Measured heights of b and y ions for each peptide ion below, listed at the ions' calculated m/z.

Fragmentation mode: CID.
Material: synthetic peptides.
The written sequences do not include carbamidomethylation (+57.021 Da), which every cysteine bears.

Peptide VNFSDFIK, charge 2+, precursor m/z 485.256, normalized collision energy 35
147.113;2 y1+
214.119;35 b2+
260.197;3 y2+
361.187;13 b3+
378.700;4 y6++
407.265;7 y3+
435.721;4 y7++
448.219;2 b4+
522.292;13 y4+
563.246;3 b5+
609.324;35 y5+
710.314;1 b6+
756.393;100 y6+
823.398;3 b7+
870.436;13 y7+

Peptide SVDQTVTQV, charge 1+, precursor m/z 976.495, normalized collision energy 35
302.135;2 b3+
347.193;4 y3+
430.193;5 b4+
446.261;5 y4+
531.241;16 b5+
547.309;11 y5+
630.309;58 b6+
675.367;5 y6+
731.357;30 b7+
790.394;20 y7+
859.416;100 b8+

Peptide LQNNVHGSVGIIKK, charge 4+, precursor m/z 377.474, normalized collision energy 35
130.102;2 y3+++
147.113;3 y1+
194.650;3 y3++
242.150;16 b2+
251.192;2 y4++
275.208;3 y2+
279.702;7 y5++
313.531;6 y9+++
329.237;2 y6++
346.554;4 y10+++
353.685;3 b6++
356.193;3 b3+
382.196;2 b7++
384.568;3 y11+++
388.292;16 y3+
401.263;11 y8++
422.582;100 y12+++
425.712;7 b8++
454.261;4 b13+++
465.269;31 y13+++
470.236;12 b4+
475.246;1 b9++
501.376;3 y4+
503.757;7 b10++
519.327;5 y10++
558.397;7 y5+
560.299;3 b11++
569.304;3 b5+
576.348;6 y11++
633.370;1 y12++

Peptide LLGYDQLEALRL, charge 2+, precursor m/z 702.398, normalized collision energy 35
227.175;9 b2+
284.197;6 b3+
288.203;30 y2+
401.287;14 y3+
447.260;4 b4+
472.324;40 y4+
560.803;3 y9++
562.287;13 b5+
589.314;9 y10++
601.367;44 y5+
636.851;100 b11++
645.856;24 y11++
690.346;5 b6+
714.451;24 y6+
803.430;12 b7+
842.509;30 y7+
932.472;16 b8+
957.536;52 y8+
1003.509;11 b9+
1116.594;24 b10+
1120.600;10 y9+
1177.621;83 y10+
1290.705;1 y11+

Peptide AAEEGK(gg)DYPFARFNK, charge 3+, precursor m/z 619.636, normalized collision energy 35
261.156;3 y2+
272.124;5 b3+
318.185;1 y5++
391.719;3 y6++
401.167;5 b4+
408.224;2 y3+
440.245;30 y7++
458.188;2 b5+
489.712;4 b8++
521.777;100 y8++
538.238;4 b9++
564.325;5 y4+
579.291;28 y9++
611.772;10 b10++
635.362;5 y5+
647.291;1 b11++
700.326;14 b6+
725.341;3 b12++
728.870;99 y11++
782.431;9 y6+
793.392;48 y12++
798.876;5 b13++
815.353;41 b7+
855.897;7 b14++
857.913;59 y13++
879.484;11 y7+
893.431;7 y14++
978.416;8 b8+
1042.547;6 y8+

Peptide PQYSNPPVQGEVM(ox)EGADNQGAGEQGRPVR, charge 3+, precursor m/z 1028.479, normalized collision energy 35
389.182;3 b3+
476.214;2 b4+
527.341;2 y4+
590.257;6 b5+
634.826;10 y12++
687.310;1 b6+
756.369;3 y15++
883.431;1 b8+
894.408;1 y17++
943.942;2 y18++
1008.464;1 y19++
1011.489;4 b9+
1036.974;1 y20++
1101.004;3 y21++
1150.538;1 y22++
1199.064;16 y23++
1247.591;100 y24++
1268.645;4 y12+
1296.622;2 b12+
1304.612;12 y25++
1348.128;16 y26++
1429.660;25 y27++
1815.785;1 b17+

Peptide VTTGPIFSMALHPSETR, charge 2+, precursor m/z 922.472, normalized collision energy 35
276.167;4 y2+
492.241;4 y4+
564.777;1 y10++
589.294;100 y5+
628.329;3 b12++
638.311;6 y11++
716.398;6 b7+
720.371;3 b14++
726.353;44 y6+
743.380;14 y13++
771.890;19 y14++
784.893;4 b15++
803.430;4 b8+
822.414;34 y15++
839.437;21 y7+
872.938;14 y16++
910.474;29 y8+
934.470;1 b9+
1005.507;7 b10+
1041.515;27 y9+
1118.591;13 b11+
1128.547;39 y10+
1255.650;86 b12+
1275.615;33 y11+
1352.703;1 b13+
1388.699;3 y12+
1439.735;3 b14+
1485.752;10 y13+
1542.773;3 y14+
1568.778;10 b15+
1643.821;3 y15+
1669.825;3 b16+

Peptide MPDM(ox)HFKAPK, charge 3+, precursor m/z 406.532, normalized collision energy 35
244.166;1 y2+
315.203;1 y3+
344.127;3 b3+
364.216;1 y6++
388.149;6 b6++
437.734;6 y7++
495.247;5 y8++
536.241;3 b9++
543.774;100 y9++

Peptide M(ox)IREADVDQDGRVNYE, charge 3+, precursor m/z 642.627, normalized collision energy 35
311.124;13 y2+
366.671;1 b6++
416.205;4 b7++
425.167;5 y3+
426.696;1 y7++
473.719;14 b8++
490.725;5 y8++
524.235;7 y4+
537.748;10 b9++
548.239;5 y9++
595.261;21 b10++
597.773;1 y10++
617.308;2 b5+
623.772;5 b11++
701.823;21 b12++
732.334;6 b6+
737.358;9 y6+
751.357;22 b13++
808.378;51 b14++
831.403;9 b7+
833.377;2 y14++
852.385;8 y7+
889.910;100 b15++
946.430;6 b8+
980.443;2 y8+
1095.470;1 y9+

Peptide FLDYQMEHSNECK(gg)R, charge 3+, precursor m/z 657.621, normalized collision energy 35
261.160;4 b2+
376.187;4 b3+
522.736;3 y7++
577.287;2 y3+
587.257;2 y8++
633.266;1 b10++
697.788;1 b11++
716.806;3 y10++
798.349;17 b6+
855.852;100 y12++
907.405;1 y6+
912.394;4 y13++

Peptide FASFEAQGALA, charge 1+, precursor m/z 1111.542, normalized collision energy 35
459.256;3 y5+
530.293;3 y6+
582.256;1 b5+
653.293;2 b6+
659.336;3 y7+
781.352;15 b7+
806.404;2 y8+
838.373;7 b8+
893.436;3 y9+
909.410;49 b9+
964.473;1 y10+
1022.494;100 b10+

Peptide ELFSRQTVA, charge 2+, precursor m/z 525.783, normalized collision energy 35
189.123;3 y2+
243.134;5 b2+
290.171;2 y3+
390.202;2 b3+
404.719;8 y7++
418.230;2 y4+
431.725;7 b7++
461.261;2 y8++
477.234;3 b4+
481.259;100 b8++
574.331;2 y5+
633.336;2 b5+
661.363;8 y6+
761.394;2 b6+
808.431;12 y7+
862.442;9 b7+

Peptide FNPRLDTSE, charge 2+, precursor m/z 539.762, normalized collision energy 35
235.092;8 y2+
262.119;38 b2+
336.140;6 y3+
409.206;22 y7++
451.167;4 y4+
466.228;13 y8++
515.273;4 b4+
564.251;2 y5+
628.357;4 b5+
720.352;1 y6+
743.383;9 b6+
817.405;100 y7+
844.431;10 b7+
931.448;13 y8+